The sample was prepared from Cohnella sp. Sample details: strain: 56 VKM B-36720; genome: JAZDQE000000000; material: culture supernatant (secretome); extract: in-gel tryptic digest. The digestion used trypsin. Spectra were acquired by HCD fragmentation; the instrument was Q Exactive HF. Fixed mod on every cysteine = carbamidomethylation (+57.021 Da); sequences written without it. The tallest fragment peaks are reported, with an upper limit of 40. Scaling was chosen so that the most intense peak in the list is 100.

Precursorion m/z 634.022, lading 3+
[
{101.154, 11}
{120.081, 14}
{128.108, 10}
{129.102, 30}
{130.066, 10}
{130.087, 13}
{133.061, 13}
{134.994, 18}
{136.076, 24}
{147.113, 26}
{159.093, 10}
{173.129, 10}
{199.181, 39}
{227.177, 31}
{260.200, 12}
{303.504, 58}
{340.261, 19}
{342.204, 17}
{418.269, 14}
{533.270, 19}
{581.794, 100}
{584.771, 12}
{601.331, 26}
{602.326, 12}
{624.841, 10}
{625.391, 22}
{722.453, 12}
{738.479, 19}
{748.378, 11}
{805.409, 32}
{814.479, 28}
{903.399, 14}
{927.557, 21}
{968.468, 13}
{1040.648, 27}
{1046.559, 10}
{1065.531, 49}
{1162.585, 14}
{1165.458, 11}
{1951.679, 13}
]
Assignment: (+42.01)-LKDLILPPYGPDFELK
Conf.: 75%
Explained peaks:
[
{101.154, 11} <?>
{120.081, 14} <immonium F>
{128.108, 10} <a1>
{129.102, 30} <y1-H2O>
{130.066, 10} <?>
{130.087, 13} <y1-NH3>
{133.061, 13} <?>
{134.994, 18} <?>
{136.076, 24} <immonium Y>
{147.113, 26} <y1>
{159.093, 10} <?>
{173.129, 10} <?>
{199.181, 39} <int. LI-CO>
{227.177, 31} <int. LI>
{260.200, 12} <y2>
{303.504, 58} <?>
{340.261, 19} <int. LIL>
{342.204, 17} <int. DLI>
{418.269, 14} <b7^2+>
{533.270, 19} <y9^2+>
{581.794, 100} <y10^2+>
{584.771, 12} <?>
{601.331, 26} <?>
{602.326, 12} <?>
{624.841, 10} <?>
{625.391, 22} <b5>
{722.453, 12} <?>
{738.479, 19} <b6>
{748.378, 11} <y6>
{805.409, 32} <y7>
{814.479, 28} <?>
{903.399, 14} <?>
{927.557, 21} <?>
{968.468, 13} <y8>
{1040.648, 27} <?>
{1046.559, 10} <?>
{1065.531, 49} <y9>
{1162.585, 14} <y10>
{1165.458, 11} <?>
{1951.679, 13} <?>
]